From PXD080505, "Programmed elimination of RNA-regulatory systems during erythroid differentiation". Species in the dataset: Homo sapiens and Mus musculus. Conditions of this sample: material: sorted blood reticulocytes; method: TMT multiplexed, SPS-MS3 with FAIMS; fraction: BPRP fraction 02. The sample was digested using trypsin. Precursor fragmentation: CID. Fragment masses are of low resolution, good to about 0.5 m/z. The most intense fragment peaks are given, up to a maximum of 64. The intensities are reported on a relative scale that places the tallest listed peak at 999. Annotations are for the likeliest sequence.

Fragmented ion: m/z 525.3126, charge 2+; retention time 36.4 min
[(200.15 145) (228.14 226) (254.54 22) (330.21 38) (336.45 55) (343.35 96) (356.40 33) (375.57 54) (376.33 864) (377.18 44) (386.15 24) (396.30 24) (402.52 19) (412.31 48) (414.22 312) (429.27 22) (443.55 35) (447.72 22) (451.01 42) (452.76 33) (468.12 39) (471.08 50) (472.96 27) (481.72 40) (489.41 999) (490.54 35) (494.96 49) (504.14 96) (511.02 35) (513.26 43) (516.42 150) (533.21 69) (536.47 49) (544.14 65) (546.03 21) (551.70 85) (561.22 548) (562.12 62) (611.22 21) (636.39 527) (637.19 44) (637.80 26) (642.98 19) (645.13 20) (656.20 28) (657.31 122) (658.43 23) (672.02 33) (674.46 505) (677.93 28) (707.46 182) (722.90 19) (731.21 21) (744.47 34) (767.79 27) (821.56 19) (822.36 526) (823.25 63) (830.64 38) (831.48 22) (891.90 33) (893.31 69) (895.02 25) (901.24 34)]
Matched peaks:
| m/z | ion |
|---|---|
| 376.33 | y1+ +K[TMT6plex] |
| 489.41 | y2+ +I |
| 636.39 | y3+ +F |
| 707.46 | y4+ +A |
| 822.36 | y5+ +D |
| 228.14 | b2+ +NI |
| 343.35 | b3+ +D |
| 414.22 | b4+ +A |
| 561.22 | b5+ +F |
| 674.46 | b6+ +I |
| 657.31 | b6-NH3+ |
| 200.15 | a2+ |
| 516.42 | prec-H2O++ |
| 377.18 | y1+ M+1 |
| 490.54 | y2+ M+1 |
| 562.12 | b5+ M+1 |
| 658.43 | b6-NH3+ M+1 |
| 823.25 | y5+ M+1 |
Best candidate: NIDAFIK[TMT6plex]
How sure: 0.50
Competing matches: NLDAFIK[TMT6plex] (0.50)
The I/L forms fit the peaks equally well.